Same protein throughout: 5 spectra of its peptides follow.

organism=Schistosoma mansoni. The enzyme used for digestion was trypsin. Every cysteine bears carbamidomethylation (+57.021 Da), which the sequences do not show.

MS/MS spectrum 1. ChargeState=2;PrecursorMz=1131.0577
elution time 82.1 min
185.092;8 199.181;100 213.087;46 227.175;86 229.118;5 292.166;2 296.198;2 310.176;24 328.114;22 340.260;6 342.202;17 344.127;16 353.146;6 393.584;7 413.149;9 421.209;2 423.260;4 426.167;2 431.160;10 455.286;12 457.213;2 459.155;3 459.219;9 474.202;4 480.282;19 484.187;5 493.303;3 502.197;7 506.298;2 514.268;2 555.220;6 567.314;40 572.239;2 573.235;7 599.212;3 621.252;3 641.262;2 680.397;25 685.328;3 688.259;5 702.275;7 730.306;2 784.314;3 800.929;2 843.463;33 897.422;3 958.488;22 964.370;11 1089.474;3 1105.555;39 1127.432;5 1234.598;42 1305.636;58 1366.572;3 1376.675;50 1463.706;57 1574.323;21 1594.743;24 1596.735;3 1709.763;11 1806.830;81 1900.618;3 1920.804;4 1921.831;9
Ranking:
1. LLLDPDMSAAEFDYLSGIYK (secure, 99%)
Matched peaks: 199.18 a2; 227.18 b2; 1806.83 y16; 1305.64 y11; 1463.71 y13; 1376.68 y12; 213.09 int(DP); 1234.60 y10; 567.31 y5; 1105.56 y9; 843.46 y7; 680.40 y6; 1594.74 y14; 310.18 y2; 328.11 int(DPD); 958.49 y8; 480.28 y4; 342.20 int(LLD); 344.13 int(PDM); 455.29 b4; 1709.76 y15; 431.16 int(PDMS); 185.09 int(DP-CO); 573.24 int(PDMSAA); 502.20 int(PDMSA); 340.26 b3; 229.12 int(LD); 423.26 y3; 459.16 int(DPDM); 426.17 int(FDY); 421.21 int(YLSG); 292.17 y2-H2O

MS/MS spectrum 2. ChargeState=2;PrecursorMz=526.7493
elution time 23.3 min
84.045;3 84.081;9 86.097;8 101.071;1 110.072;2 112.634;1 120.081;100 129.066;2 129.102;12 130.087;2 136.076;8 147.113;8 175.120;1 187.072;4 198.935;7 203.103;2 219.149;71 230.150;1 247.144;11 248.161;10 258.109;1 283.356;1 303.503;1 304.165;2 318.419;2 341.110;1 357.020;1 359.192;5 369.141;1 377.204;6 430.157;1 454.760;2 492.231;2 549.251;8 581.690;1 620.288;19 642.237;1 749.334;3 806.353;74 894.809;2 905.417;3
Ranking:
1. FVGEAGDETK (secure, 99%)
Matched peaks: 120.08 imm F; 806.35 y8; 219.15 a2; 620.29 y6; 129.10 y1-H2O; 247.14 b2; 248.16 y2; 84.08 imm K-NH3; 549.25 y5; 147.11 y1; 377.20 y3; 359.19 y3-H2O; 187.07 int(GE); 84.05 imm E-H2O; 905.42 y9; 749.33 y7; 130.09 y1-NH3; 304.17 b3; 129.07 int(AG); 492.23 y4; 101.07 int(AG-CO); 230.15 y2-H2O; 258.11 int(GEA)

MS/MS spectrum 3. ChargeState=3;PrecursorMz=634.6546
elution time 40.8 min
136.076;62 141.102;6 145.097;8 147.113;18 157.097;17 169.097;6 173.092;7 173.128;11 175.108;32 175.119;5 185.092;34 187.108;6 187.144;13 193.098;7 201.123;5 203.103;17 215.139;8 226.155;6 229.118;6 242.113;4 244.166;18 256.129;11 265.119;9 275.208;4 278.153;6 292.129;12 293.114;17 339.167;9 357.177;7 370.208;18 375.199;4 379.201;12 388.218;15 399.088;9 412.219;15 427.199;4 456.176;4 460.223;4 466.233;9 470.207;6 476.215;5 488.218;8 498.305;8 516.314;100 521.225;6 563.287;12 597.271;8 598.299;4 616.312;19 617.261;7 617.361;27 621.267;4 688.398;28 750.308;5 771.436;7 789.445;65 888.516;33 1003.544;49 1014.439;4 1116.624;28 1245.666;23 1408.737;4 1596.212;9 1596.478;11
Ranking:
1. TTAGYYELDVTATPGSKK (secure, 99%)
Matched peaks: 516.31 y5; 789.45 y8; 136.08 imm Y; 1003.54 y10; 185.09 b2-H2O; 888.52 y9; 175.11 a2; 688.40 y7; 1116.62 y11; 617.36 y6; 1245.67 y12; 147.11 y1; 370.21 int(PGSK); 293.11 int(YE); 203.10 b2; 292.13 int(AGY); 256.13 b3-H2O; 173.13 int(VT-CO); 265.12 int(YE-CO); 498.31 y5-H2O; 145.10 int(TA-CO); 771.44 y8-H2O; 173.09 int(TA); 229.12 int(LD); 521.23 int(YELD); 476.22 b5-H2O; 201.12 int(VT); 1408.74 y13; 275.21 y2; 456.18 int(YYE); 242.11 int(PGS); 1014.44 b9

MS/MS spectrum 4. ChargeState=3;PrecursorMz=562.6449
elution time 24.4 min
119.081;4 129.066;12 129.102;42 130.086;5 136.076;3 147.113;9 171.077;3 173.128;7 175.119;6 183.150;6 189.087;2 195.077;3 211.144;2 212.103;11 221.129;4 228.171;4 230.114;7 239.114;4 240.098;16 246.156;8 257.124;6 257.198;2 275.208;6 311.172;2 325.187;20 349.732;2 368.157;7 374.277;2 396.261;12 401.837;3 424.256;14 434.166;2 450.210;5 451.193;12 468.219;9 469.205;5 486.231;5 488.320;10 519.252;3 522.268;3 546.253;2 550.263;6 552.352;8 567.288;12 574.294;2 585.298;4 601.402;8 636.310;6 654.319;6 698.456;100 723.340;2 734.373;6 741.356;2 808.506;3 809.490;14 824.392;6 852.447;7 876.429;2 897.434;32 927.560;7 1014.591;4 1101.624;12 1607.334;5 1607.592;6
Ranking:
1. QQQTVSSTQPLNVKK (secure, 99%)
Matched peaks: 698.46 y6; 129.10 y1-H2O; 325.19 int(PLN); 240.10 b2-NH3; 424.26 int(PLNV); 809.49 y7-NH3; 1101.62 y10; 567.29 b5-H2O; 212.10 int(QT-H2O); 488.32 y4; 147.11 y1; 468.22 b4-H2O; 601.40 y5; 552.35 int(PLNVK); 927.56 y8; 368.16 b3-NH3; 230.11 int(QT); 257.12 b2; 183.15 int(PL-CO); 654.32 b6-H2O; 275.21 y2; 130.09 y1-NH3; 486.23 b4; 469.21 b4-NH3; 239.11 b2-H2O; 585.30 b5; 228.17 int(VK); 1014.59 y9; 171.08 int(ST-H2O); 741.36 b7-H2O; 211.14 int(PL); 257.20 y2-H2O; 349.73 y6++; 374.28 y3; 189.09 int(ST)

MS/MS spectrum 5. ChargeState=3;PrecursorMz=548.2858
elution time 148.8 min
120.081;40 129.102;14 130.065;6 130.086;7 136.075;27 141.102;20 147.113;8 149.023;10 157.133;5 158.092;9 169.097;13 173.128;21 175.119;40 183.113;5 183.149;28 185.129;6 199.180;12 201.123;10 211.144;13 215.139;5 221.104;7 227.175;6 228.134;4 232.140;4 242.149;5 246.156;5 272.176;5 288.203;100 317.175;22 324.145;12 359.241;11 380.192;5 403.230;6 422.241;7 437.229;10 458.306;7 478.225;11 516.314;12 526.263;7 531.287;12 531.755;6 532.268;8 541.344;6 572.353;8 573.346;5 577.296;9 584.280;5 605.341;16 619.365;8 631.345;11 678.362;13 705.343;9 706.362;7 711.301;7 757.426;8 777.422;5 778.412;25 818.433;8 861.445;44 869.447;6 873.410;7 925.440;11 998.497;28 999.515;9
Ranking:
1. APILWHM[+15.9949]FDLDLR (secure, 99%)
Matched peaks: 288.20 y2; 861.45 y7-CH4SO; 120.08 imm F; 175.12 y1; 778.41 y6; 141.10 a2; 169.10 b2; 516.31 y4; 631.35 y5; 925.44 y7; 437.23 int(LWH); 158.09 y1-NH3; 531.76 y8++; 403.23 y3

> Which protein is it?
Dolichyl-diphosphooligosaccharide--protein glycosyltransferase subunit 2 (G4LWX4).

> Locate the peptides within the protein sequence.
TTAGYYELDVTATPGSKK (372-389), LLLDPDMSAAEFDYLSGIYK (510-529), APILWHMFDLDLR (541-553), FVGEAGDETK (554-563), QQQTVSSTQPLNVKK (707-721).

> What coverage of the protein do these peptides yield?
The covered part amounts to 76 of 721 residues (11%).